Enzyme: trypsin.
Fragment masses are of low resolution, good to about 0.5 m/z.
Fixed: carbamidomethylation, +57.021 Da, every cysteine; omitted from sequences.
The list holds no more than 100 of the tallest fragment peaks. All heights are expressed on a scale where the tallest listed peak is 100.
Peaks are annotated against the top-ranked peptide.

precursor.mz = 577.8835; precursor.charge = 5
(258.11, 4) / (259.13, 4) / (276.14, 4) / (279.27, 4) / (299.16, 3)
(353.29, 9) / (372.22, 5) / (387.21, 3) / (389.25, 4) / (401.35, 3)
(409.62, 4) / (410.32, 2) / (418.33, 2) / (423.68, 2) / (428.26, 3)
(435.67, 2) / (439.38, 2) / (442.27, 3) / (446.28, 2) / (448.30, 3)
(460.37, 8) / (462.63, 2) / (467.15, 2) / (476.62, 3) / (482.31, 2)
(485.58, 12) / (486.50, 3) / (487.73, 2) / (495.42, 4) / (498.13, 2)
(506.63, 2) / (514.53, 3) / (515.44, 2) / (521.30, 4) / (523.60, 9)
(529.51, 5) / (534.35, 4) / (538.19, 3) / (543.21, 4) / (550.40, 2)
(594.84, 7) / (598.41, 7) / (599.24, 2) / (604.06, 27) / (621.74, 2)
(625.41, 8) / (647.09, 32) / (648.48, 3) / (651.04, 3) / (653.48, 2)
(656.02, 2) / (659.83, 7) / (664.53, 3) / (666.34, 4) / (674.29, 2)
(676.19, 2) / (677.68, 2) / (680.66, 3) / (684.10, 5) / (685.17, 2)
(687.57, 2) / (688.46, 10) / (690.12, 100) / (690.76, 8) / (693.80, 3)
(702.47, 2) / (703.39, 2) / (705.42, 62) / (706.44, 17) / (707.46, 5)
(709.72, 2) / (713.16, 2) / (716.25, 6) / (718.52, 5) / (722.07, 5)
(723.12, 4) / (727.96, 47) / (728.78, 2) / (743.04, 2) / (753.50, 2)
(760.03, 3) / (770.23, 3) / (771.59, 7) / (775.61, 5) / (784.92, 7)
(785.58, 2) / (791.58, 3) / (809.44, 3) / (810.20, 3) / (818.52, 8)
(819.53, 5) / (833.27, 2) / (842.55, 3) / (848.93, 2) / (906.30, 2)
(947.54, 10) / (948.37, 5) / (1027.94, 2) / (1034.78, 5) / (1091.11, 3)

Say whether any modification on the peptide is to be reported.
No reportable modification.

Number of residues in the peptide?
A total of 24 residues.

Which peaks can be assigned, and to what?
y2: 276.14
y6++: 353.29
y3: 389.25
b3: 442.27
y4: 460.37
y13+++ or b13+++: 523.60
b15+++: 604.06
b16+++: 647.09
y6-NH3: 688.46
b17+++: 690.12
y6: 705.42
y6 M+1: 706.44
b18+++: 727.96
y7: 818.52
y7 M+1: 819.53
y8: 947.54
y8 M+1: 948.37

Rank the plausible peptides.
RREDSMVDNSQHLQIEELMNALEK - high

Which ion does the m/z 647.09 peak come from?
Ion: b16+++. m/z: 647.09. Corresponds to the first 16 residues (RREDSMVDNSQHLQIE), charge 3+.

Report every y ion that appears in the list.
y2, y3, y4, y6, y7 and y8.

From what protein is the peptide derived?
ERC protein 2 (Erc2, Q6PH08, Mus musculus), residues 788 to 811 (other genes whose proteins hold it: 1).